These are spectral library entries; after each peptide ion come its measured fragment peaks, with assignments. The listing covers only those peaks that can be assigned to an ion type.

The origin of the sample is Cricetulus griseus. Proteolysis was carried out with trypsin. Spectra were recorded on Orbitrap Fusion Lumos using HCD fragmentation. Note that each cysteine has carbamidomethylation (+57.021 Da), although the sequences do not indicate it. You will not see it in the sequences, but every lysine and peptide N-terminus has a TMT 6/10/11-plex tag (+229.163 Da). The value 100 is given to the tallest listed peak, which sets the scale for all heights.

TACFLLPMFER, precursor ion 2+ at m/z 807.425
120.081 27 immonium F
158.093 6 y1-NH3
175.119 31 y1
230.170 100 intact tag
303.223 12 a1
331.218 17 b1
376.169 6 internal PMF
402.255 7 b2
434.204 6 y3-NH3
534.292 6 a3
562.286 21 b3
662.297 10 y5-NH3
679.323 17 y5
681.360 11 a4
709.355 27 b4
794.443 8 a5
822.439 33 b5
905.491 10 y7
935.522 16 b6
Assignment confidence: high, 99%

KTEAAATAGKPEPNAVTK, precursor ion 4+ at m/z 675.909
230.170 100 intact tag
283.140 16 internal PNA
376.276 33 y1
409.263 51 b3 2+
444.781 35 b4 2+
477.324 71 y2
480.301 51 b5 2+
515.819 39 b6 2+
539.670 43 b10 3+
566.343 31 b7 2+
576.393 30 y3
601.862 14 b8 2+
615.035 58 b12 3+
630.372 15 b9 2+
647.430 29 y4
671.654 17 parent-NH3 4+
685.401 25 b14 3+
709.079 20 b15 3+
749.954 12 y10 2+
761.472 18 y5
785.473 15 y11 2+
809.002 35 b10 2+
835.995 14 y12 2+
858.525 99 y6
922.049 21 b12 2+
959.593 13 b5
1027.595 12 b14 2+
1030.630 13 b6
1084.621 73 y8
Assignment confidence: high, 99%